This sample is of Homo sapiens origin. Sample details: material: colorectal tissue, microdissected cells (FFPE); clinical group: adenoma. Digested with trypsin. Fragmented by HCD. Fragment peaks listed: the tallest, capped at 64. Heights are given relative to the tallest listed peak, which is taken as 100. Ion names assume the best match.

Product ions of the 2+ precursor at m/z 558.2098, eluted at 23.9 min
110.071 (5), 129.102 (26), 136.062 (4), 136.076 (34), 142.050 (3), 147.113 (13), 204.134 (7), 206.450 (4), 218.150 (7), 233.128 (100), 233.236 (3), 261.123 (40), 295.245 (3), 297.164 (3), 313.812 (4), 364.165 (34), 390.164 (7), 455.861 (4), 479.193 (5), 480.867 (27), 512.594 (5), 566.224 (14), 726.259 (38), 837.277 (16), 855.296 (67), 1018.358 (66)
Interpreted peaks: y1-H2O+ = 129.102, immonium Y = 136.076, y1+ = 147.113, y2+ = 204.134, a2+ = 233.128, b2+ = 261.123, y3+ = 364.165, b3+ = 390.164, y4+ = 479.193, y5+ = 566.224, y6+ = 726.259, y7+ = 855.296, y8+ = 1018.358
Candidate: PYEC[Carbamidomethyl]SDC[Carbamidomethyl]GK 70% or PYEC[Carbamidomethyl]SN[Deamidated]C[Carbamidomethyl]GK 20%